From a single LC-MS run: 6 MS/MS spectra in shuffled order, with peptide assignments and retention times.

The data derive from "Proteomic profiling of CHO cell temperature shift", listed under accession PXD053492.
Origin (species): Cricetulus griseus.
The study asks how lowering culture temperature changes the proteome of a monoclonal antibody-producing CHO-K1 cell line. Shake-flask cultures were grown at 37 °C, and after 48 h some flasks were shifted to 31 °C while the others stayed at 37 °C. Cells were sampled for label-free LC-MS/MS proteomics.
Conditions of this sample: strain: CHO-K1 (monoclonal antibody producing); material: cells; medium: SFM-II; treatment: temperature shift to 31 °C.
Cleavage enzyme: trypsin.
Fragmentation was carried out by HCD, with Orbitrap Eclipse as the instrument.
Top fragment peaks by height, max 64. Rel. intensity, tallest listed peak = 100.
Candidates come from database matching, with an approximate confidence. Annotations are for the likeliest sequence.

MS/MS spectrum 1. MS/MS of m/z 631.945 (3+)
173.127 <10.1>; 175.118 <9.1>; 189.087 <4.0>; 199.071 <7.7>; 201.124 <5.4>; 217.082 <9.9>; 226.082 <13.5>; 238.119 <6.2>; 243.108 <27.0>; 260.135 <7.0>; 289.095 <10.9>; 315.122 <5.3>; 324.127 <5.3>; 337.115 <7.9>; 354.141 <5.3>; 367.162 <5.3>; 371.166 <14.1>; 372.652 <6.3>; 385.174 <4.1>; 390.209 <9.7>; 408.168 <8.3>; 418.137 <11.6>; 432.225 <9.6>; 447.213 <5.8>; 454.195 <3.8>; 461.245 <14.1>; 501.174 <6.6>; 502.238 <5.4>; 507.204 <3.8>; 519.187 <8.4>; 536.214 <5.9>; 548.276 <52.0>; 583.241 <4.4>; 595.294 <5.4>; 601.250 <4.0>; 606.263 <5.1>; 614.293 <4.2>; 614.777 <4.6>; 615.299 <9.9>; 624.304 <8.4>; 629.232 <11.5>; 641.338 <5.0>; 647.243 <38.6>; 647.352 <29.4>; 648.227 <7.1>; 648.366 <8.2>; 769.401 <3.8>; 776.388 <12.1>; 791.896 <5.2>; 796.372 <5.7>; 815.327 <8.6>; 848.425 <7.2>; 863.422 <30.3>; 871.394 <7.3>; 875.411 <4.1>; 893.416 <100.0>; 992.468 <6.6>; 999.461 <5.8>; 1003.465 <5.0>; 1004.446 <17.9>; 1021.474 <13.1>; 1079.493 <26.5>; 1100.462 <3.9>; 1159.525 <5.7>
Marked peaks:
175.118	y1
390.209	y3
461.245	y4
548.276	y5
647.352	y6
776.388	y7
863.422	y8
992.468	y9
1079.493	y10
289.095	b2
418.137	b3
519.187	b4
647.243	b5
815.327	b7
501.174	b4-H2O
629.232	b5-H2O
189.087	internal-SE-CO
199.071	internal-SE-H2O
217.082	internal-SE
385.174	internal-PASE
Possible peptides:
1. C(cam)QETQPASESEVSASQR (prob. 99%)
Retention time: 34.4 min

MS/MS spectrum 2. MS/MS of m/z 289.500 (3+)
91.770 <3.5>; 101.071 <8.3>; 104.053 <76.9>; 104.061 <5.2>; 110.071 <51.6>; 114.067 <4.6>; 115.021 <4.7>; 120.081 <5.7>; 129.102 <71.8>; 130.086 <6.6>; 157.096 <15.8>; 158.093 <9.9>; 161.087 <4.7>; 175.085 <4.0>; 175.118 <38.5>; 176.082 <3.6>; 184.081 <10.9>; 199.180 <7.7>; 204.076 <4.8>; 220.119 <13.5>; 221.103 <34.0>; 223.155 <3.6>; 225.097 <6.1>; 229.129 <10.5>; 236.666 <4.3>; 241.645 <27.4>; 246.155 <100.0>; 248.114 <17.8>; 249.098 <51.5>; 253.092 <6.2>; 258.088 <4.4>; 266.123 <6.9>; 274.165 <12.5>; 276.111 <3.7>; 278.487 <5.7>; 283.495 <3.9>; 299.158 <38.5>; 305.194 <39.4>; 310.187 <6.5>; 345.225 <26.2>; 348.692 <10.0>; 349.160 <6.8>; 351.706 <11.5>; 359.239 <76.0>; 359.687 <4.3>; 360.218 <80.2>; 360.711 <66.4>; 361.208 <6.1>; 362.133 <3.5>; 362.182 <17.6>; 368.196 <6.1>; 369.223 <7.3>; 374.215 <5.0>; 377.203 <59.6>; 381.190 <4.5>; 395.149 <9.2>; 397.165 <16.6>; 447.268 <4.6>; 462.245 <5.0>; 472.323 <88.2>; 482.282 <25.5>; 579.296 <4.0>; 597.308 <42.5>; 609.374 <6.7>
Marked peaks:
175.118	y1
246.155	y2
345.225	y3
482.282	y4
241.645	y4^2+
597.308	y5
299.158	y5^2+
348.692	y6^2+
377.203	y7^2+
158.093	y1-NH3
229.129	y2-NH3
579.296	y5-H2O
368.196	y7-H2O^2+
283.495	precursor-H2O^3+
110.071	imm H
Possible peptides:
1. IGVDHVAR (prob. 99%)
Retention time: 25.5 min

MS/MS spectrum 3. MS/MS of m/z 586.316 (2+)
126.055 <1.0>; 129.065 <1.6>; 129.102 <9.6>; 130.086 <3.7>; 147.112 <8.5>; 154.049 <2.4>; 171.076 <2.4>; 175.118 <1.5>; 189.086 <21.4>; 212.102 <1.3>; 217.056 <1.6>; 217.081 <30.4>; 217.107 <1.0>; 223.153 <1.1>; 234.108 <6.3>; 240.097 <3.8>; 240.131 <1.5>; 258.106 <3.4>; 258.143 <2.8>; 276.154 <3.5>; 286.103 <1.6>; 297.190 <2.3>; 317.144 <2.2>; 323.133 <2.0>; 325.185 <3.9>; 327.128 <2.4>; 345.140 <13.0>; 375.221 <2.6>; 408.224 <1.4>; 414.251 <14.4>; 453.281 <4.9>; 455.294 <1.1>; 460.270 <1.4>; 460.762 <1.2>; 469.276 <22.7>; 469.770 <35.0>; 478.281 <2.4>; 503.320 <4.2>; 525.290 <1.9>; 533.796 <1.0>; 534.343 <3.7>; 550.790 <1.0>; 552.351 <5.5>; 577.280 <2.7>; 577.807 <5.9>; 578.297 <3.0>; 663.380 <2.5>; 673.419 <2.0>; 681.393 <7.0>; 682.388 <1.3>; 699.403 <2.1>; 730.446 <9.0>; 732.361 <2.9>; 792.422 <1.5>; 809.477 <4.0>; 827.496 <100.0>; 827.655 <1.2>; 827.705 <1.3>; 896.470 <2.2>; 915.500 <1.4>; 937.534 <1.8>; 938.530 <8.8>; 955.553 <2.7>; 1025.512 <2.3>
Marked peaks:
147.112	y1
276.154	y2
375.221	y3
503.320	y4
673.419	y6
730.446	y7
827.496	y8
414.251	y8^2+
955.553	y9
478.281	y9^2+
217.081	b2
345.140	b3
896.470	b9
1025.512	b10
129.102	y1-H2O
130.086	y1-NH3
258.143	y2-H2O
809.477	y8-H2O
937.534	y9-H2O
938.530	y9-NH3
469.276	y9-H2O^2+
469.770	y9-NH3^2+
533.796	y10-H2O^2+
327.128	b3-H2O
189.086	a2
317.144	a3
577.807	precursor-NH3^2+
212.102	internal-PGG
240.097	internal-EQ-H2O
258.106	internal-EQ
325.185	internal-PGGL
453.281	internal-PGGLK
552.351	internal-PGGLKV
Possible peptides:
1. SEQPGGLKVEK (prob. 99%)
Retention time: 26.4 min

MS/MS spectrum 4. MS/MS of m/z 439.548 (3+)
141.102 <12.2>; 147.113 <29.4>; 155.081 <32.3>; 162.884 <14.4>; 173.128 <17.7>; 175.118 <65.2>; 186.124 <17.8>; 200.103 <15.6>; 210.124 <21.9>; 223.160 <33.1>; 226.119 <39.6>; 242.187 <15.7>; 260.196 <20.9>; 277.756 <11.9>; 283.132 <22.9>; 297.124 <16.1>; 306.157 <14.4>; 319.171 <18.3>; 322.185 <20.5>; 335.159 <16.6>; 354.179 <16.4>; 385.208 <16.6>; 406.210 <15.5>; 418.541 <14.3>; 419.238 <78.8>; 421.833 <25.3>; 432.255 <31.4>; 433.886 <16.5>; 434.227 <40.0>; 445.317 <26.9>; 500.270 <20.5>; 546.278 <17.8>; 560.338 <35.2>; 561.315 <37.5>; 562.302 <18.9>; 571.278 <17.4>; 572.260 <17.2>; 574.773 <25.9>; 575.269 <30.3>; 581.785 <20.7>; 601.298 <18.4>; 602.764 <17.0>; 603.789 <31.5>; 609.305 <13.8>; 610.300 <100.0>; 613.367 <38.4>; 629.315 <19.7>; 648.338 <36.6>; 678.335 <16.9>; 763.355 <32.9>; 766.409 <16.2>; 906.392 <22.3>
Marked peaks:
175.118	y1
319.171	y3
432.255	y4
648.338	y6
763.355	y7
546.278	y10^2+
581.785	y11^2+
610.300	y12^2+
155.081	b2
226.119	b3
335.159	b7^2+
601.298	y12-H2O^2+
200.103	internal-GAA
Possible peptides:
1. PGAAEKDSELSGR (prob. 90%)
Retention time: 20.4 min

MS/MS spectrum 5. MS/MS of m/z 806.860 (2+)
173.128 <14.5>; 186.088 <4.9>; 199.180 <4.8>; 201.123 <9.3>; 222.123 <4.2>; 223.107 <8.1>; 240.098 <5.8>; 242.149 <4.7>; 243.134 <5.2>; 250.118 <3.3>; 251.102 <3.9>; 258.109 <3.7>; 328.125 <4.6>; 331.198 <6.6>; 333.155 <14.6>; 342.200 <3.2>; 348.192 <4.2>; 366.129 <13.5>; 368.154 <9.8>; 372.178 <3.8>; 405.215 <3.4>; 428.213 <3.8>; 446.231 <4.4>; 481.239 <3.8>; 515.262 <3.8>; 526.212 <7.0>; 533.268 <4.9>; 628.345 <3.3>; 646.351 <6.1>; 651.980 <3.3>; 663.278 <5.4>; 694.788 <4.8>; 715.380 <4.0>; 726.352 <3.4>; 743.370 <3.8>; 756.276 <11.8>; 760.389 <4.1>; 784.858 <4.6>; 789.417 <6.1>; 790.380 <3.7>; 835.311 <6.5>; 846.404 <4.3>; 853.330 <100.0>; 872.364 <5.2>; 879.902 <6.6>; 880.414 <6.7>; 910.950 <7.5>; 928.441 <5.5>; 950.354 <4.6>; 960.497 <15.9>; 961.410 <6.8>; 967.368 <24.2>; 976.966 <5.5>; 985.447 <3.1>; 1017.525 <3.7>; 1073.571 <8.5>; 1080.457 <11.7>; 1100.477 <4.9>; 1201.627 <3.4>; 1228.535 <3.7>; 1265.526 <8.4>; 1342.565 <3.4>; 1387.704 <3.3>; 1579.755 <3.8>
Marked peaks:
328.125	y3
756.276	y7
853.330	y8
967.368	y9
1080.457	y10
1265.526	y12
201.123	b2
348.192	b3
405.215	b4
533.268	b5
646.351	b6
760.389	b7
835.311	y8-H2O
950.354	y9-NH3
515.262	b5-H2O
628.345	b6-H2O
743.370	b7-NH3
173.128	a2
186.088	internal-GQ
242.149	internal-QL
333.155	internal-FGQ
526.212	internal-PPDTD
Possible peptides:
1. SLFGQLNPPDTDHGD (prob. 99%)
Looks chimeric with: LLDAQLSTGGIVDPSK (2+, m/z 807.44): y3 331.198, b3 342.200, y10 960.497, y14 1387.704
Retention time: 85.6 min

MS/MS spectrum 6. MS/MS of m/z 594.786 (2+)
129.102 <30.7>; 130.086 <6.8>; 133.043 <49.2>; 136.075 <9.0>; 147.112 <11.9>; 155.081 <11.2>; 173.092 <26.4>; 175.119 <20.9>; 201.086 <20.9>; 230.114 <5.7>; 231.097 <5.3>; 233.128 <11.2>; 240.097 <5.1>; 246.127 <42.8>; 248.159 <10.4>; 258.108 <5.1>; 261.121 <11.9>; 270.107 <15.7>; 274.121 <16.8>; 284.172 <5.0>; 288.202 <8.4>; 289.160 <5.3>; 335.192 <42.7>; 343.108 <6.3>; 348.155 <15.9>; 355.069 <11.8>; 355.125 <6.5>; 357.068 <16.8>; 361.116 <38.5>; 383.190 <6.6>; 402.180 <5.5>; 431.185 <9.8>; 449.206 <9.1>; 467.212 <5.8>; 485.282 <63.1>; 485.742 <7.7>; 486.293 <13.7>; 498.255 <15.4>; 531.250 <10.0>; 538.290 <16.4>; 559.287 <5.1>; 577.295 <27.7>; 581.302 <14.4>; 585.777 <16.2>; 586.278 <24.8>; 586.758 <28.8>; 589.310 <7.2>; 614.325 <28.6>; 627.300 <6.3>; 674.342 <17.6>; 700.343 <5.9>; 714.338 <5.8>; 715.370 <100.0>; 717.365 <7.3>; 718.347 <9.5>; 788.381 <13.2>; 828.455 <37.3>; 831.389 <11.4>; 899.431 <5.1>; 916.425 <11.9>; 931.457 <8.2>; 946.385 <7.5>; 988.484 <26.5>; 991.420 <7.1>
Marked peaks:
175.119	y1
589.310	y4
718.347	y5
931.457	y7
988.484	y8
201.086	b2
258.108	b3
700.343	y5-H2O
485.742	y8-H2O^2+
240.097	b3-H2O
173.092	a2
230.114	a3
585.777	precursor-H2O^2+
586.278	precursor-NH3^2+
Possible peptides:
1. (ac)-SAGGREEERR (prob. 98%)
Retention time: 41.1 min